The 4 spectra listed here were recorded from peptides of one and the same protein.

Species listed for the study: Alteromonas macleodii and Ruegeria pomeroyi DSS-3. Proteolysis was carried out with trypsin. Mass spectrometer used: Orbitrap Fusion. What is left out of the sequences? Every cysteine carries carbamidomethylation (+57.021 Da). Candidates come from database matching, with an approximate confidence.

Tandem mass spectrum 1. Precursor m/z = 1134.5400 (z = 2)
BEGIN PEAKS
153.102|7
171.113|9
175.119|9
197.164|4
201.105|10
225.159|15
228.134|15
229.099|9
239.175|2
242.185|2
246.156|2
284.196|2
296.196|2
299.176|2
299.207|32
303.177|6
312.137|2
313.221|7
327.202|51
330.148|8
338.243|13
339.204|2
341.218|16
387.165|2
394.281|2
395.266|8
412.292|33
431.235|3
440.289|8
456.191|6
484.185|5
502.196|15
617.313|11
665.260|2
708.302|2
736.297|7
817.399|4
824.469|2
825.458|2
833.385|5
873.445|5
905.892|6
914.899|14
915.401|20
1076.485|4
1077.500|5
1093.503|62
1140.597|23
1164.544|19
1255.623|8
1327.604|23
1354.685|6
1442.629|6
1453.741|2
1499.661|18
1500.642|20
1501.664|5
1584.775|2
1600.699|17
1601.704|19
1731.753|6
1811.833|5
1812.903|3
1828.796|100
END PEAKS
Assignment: IGLGVPMTGDYAPYSEWQGAR (0.99)
Annotation:
153.102  b2-H2O
171.113  b2
175.119  y1
201.105  internal PM-CO
228.134  internal GLG
229.099  internal PM
246.156  y2
284.196  b3
303.177  y3
312.137  internal PMT-H2O
313.221  a4
327.202  internal GLGV
330.148  internal PMT
341.218  b4
412.292  a5
431.235  y4
440.289  b5
502.196  internal PMTGD
617.313  y5
665.260  internal PMTGDY
833.385  y7
905.892  y16-H2O 2+
914.899  y16 2+
915.401  y16 2+ isotope
1076.485  y9-NH3
1093.503  y9
1164.544  y10
1327.604  y11
1442.629  y12
1499.661  y13
1600.699  y14
1601.704  y14 isotope
1731.753  y15
1828.796  y16

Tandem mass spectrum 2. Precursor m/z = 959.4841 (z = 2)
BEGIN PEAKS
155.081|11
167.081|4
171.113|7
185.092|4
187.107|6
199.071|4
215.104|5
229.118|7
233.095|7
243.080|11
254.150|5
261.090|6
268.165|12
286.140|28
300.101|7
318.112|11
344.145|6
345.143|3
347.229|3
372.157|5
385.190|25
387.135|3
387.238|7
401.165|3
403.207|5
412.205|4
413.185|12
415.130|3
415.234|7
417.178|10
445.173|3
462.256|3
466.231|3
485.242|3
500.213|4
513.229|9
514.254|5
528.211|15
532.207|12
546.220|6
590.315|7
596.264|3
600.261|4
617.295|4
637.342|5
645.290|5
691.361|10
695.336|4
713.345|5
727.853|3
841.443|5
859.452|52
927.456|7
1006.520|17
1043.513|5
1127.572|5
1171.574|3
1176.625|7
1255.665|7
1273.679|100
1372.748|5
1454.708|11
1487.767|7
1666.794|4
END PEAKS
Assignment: EMGIDVPGLFPATGADTVK (0.99)
Annotation:
155.081  internal PG
171.113  internal GI
187.107  internal DV-CO
215.104  internal DV
229.118  internal ID
233.095  a2
243.080  b2-H2O
254.150  internal VPG
261.090  b2
268.165  internal PGL
286.140  internal GID
300.101  b3-H2O
318.112  b3
345.143  internal TGAD
347.229  y3
413.185  b4-H2O
415.234  internal PGLF
417.178  internal MGID
462.256  y4
513.229  internal PATGAD
528.211  b5-H2O
546.220  b5
590.315  y6
617.295  a6
637.342  y13 2+
645.290  b6
691.361  y7
841.443  y9-H2O
859.452  y9
1006.520  y10
1176.625  y12
1255.665  y13-H2O
1273.679  y13
1372.748  y14
1487.767  y15

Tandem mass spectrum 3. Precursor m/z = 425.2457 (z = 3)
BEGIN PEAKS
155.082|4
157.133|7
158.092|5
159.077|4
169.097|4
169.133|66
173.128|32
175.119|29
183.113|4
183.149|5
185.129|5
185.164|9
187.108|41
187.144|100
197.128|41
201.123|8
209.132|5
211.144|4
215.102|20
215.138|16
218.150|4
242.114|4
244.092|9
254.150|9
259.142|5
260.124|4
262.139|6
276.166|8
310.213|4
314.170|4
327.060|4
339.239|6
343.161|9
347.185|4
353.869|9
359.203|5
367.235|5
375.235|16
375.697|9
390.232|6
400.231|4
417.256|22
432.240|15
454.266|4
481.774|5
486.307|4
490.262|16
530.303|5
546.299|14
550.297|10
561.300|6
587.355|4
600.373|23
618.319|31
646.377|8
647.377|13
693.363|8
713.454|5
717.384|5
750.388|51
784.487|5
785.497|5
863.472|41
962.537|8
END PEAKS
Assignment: TIPVIGFEGGKR (0.99)
Annotation:
158.092  y1-NH3
175.119  y1
183.149  internal IP-CO
187.144  a2
197.128  b2-H2O
209.132  y4 2+
211.144  internal IP
215.138  b2
244.092  internal EGG
310.213  internal IPV
347.185  y6 2+
353.869  y10 3+
367.235  internal PVIG
375.697  y7 2+
400.231  y4-NH3
417.256  y4
432.240  y8 2+
481.774  y9 2+
530.303  y10 2+
546.299  y5
693.363  y6
750.388  y7
863.472  y8
962.537  y9
Another precursor seems to contribute: DVVDQVGADVTR (3+, m/z 425.22): b2 215.102, y2 276.166, b3 314.170, y3 375.235, y4 490.262, y5 561.300, y6 618.319, y7 717.384

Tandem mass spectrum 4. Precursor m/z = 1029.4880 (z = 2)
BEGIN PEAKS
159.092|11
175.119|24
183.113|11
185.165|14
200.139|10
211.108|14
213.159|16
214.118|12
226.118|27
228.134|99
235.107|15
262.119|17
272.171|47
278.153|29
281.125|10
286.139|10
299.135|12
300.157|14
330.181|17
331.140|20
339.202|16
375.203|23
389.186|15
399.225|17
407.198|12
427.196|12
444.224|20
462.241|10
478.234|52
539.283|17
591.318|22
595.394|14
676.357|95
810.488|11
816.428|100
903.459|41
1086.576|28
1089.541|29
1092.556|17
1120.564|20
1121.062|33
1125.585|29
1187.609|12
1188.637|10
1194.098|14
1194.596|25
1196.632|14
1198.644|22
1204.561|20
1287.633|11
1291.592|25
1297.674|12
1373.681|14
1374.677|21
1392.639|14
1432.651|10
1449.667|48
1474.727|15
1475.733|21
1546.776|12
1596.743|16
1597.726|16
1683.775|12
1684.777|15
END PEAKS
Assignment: LNFSFGTSDWSPQIAEMK (0.99)
Annotation:
159.092  immonium W
200.139  a2
211.108  b2-NH3
226.118  internal PQ
228.134  b2
235.107  internal FS
262.119  internal NF
278.153  y2
339.202  internal PQI
375.203  b3
389.186  y3-H2O
407.198  y3
444.224  b4-H2O
478.234  y4
539.283  internal PQIAE
591.318  y5
816.428  y7
903.459  y8
1089.541  y9
1204.561  y10
1291.592  y11
1392.639  y12
1432.651  y13-NH3
1449.667  y13
1596.743  y14
1683.775  y15
1684.777  y15 isotope
Another precursor seems to contribute: LVADLATGETPVVDPWAFR (2+, m/z 1029.04): y1 175.119, b2 213.159, b4 399.225, y5 676.357, y9 1086.576, y12 1373.681, y13 1474.727

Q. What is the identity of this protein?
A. Branched-chain amino acid ABC transporter, periplasmic branched-chain amino acid binding protein (SPO1830, Q5LSD8, Ruegeria pomeroyi).

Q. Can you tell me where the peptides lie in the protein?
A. IGLGVPMTGDYAPYSEWQGAR (26-46), LNFSFGTSDWSPQIAEMK (193-210), EMGIDVPGLFPATGADTVK (292-310), TIPVIGFEGGKR (357-368).

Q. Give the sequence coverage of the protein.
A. 70 out of 384 residues (18%).